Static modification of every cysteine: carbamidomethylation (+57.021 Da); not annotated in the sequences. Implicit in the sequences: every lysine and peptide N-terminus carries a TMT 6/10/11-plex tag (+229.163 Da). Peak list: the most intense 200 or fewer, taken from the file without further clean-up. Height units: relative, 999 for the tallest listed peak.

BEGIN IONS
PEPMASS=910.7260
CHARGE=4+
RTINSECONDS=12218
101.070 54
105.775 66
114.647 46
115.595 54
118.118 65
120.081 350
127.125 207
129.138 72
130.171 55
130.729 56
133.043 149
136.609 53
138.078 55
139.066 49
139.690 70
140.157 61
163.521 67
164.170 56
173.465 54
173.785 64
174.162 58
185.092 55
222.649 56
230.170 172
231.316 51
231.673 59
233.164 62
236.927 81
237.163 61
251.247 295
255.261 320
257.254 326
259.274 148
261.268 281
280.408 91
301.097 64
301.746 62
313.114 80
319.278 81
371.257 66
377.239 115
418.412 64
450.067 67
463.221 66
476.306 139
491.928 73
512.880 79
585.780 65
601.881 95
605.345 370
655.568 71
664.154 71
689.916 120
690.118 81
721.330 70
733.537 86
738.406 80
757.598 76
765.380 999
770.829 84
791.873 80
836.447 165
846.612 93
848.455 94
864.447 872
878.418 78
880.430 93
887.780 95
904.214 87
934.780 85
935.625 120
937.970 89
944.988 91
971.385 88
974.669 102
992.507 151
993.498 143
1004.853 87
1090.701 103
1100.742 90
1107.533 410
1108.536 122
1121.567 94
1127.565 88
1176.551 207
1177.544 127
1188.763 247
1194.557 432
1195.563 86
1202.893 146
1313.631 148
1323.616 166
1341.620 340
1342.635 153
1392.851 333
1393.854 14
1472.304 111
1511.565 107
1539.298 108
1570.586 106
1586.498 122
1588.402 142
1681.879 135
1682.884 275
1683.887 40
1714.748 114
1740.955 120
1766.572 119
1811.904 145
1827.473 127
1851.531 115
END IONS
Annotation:
ion	m/z
y2 +KK	733.537
y3 +L	846.612
y4 +Q	974.669
y6 +VD	1188.763
y8 +GF	1392.851
y11 +STC	1740.955
b1 +F	377.239
b2 +V	476.306
b3 +E	605.345
b4 +C	765.380
b5 +V	864.447
b6 +Q	992.507
b7 +D	1107.533
b8 +S	1194.557
b9 +F	1341.620
b8-H2O	1176.551
b9-H2O	1323.616
a5	836.447
a9	1313.631
immonium Q	101.070
immonium F	120.081
immonium C(cam)	133.043
intact tag	230.170
reporter	127.125
reporter	129.138
b7 isotope	1108.536
b8 isotope	1195.563
b9 isotope	1342.635
y8 isotope	1393.854
Best hit: FVECVQDSFIFSNPSTCGFVDQLKK (99%)
Modifications: only the fixed ones; Elemental formula: C156[13C]12H258N35[15N]3O47S2; Calculated monoisotopic mass: 3638.8722 Da; Mass error: +0.7 ppm; Bonds covered: 15 of 24; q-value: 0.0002; Protein match: Uncharacterized protein (MGAL_10B075831, A0A8B6FBQ4); Location: 102-126; Taxon: Mytilus galloprovincialis; Observed mass: 3638.875 Da; Order taken from the database: I10-P14, S15-C17, G18-F19, V20-D21

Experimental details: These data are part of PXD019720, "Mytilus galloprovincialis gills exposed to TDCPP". The biological source of the sample is Mytilus galloprovincialis. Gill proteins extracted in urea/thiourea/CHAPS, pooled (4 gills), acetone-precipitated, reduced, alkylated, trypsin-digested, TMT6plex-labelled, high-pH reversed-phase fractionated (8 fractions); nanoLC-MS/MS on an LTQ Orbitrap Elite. The sample: run type: fraction series; material: gills; mixed conditions: control, solvent control (acetone) and TDCPP 10 µg/L at 7 and 28 days; extract: high pH reversed-phase peptide fraction; fraction: fraction 7. Digestion: trypsin. For these measurements the instrument was LTQ Orbitrap Elite.